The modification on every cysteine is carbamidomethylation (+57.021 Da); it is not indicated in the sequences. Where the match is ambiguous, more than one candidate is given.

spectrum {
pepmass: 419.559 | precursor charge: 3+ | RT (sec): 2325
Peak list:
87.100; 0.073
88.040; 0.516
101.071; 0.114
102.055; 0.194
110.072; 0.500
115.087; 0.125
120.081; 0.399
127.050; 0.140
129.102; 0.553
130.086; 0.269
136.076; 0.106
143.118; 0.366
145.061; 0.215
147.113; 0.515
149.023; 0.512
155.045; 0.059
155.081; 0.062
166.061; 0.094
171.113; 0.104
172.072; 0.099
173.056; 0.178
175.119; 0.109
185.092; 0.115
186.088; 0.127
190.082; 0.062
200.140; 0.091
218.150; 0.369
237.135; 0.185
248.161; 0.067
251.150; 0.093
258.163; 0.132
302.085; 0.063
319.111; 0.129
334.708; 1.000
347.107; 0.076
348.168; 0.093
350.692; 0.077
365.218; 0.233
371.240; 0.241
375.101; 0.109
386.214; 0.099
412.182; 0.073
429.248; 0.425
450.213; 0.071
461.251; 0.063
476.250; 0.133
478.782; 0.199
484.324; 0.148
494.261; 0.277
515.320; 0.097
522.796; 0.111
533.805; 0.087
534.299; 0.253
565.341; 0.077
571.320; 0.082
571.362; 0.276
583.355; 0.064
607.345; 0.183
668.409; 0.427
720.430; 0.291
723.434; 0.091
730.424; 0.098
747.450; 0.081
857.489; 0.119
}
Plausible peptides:
1. DGQVHLIEFAK (prob. 0.99)
Chemical formula: C57H89N15O17
Explained intensity: 54%
Bonds covered: 10 of 10
Protein: DNA gyrase subunit B (gyrB, Q0KFR6)
Taxon: Cupriavidus necator
Precursor neutral mass: 1255.655 Da
Annotated peaks:
mz,ion
129.102,y1-H2O
88.040,a1
147.113,y1
110.072,immonium H
429.248,y7^2
120.081,immonium F
218.150,y2
720.430,y6
494.261,y4
130.086,y1-NH3
534.299,y9-NH3^2
365.218,y3
145.061,a2
478.782,y8^2
102.055,immonium E
237.135,int. VH
607.345,y5
173.056,b2
476.250,y4-H2O
186.088,int. GQ
857.489,y7
101.071,immonium Q
251.150,int. HL
200.140,y2-H2O
533.805,y9-H2O^2
571.320,y10^2
155.045,b2-H2O

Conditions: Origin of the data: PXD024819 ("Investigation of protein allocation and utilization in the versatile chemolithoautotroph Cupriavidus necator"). The sample was prepared from Cupriavidus necator H16. Recorded for this sample: strain: H16 (DSM 428); genome: GCA_000009285.2; material: whole cells; setting: chemostat steady state; medium: minimal medium, ammonium limitation (fructose carbon source); dilution rate: 0.20 per hour. Digestion: trypsin. Acquisition details: instrument Q Exactive HF, fragmentation HCD.